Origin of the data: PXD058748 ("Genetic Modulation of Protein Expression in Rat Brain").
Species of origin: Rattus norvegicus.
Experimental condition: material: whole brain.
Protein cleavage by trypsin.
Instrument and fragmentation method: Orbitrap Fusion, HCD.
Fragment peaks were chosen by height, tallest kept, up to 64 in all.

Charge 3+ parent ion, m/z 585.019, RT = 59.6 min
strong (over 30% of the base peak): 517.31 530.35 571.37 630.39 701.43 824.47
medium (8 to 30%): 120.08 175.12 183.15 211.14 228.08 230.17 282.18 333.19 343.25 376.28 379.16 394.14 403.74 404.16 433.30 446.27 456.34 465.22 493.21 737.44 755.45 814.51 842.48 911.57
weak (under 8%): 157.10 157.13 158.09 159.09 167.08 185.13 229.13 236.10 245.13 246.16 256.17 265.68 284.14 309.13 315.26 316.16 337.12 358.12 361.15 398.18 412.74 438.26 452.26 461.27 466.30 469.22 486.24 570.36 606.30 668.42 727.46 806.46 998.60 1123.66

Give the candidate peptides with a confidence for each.
[+229.1629]-LLDPSSPLALALSAR
Assignment confidence: almost certain, 99%

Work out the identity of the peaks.
571.37 is b3; 701.43 is y7; 824.47 is b6-H2O; 630.39 is y6; 517.31 is y5; 842.48 is b6; 911.57 is y9; 183.15 is int(PL-CO); 737.44 is b5-H2O; 814.51 is y8; 446.27 is y4; 230.17 is intact tag; 343.25 is b1; 456.34 is b2; 755.45 is b5; 211.14 is int(PL); 282.18 is int(PLA); 175.12 is y1; 333.19 is y3; 316.16 is y3-NH3; 157.13 is int(LA-CO); 158.09 is y1-NH3; 256.17 is int(ALA); 185.13 is int(LA); 727.46 is a5; 668.42 is b4; 998.60 is y10; 315.26 is a1; 246.16 is y2; 229.13 is y2-NH3; 1123.66 is b9; 466.30 is int(PLALA)

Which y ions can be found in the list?
y1, y2, y3, y4, y5, y6, y7, y8, y9 and y10.

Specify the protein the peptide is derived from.
SH3 and multiple ankyrin repeat domains protein 2 (Shank2, Q9QX74), residues 834 to 848 (shared; other genes: 1).

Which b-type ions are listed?
b1, b2, b3, b4, b5, b6 and b9.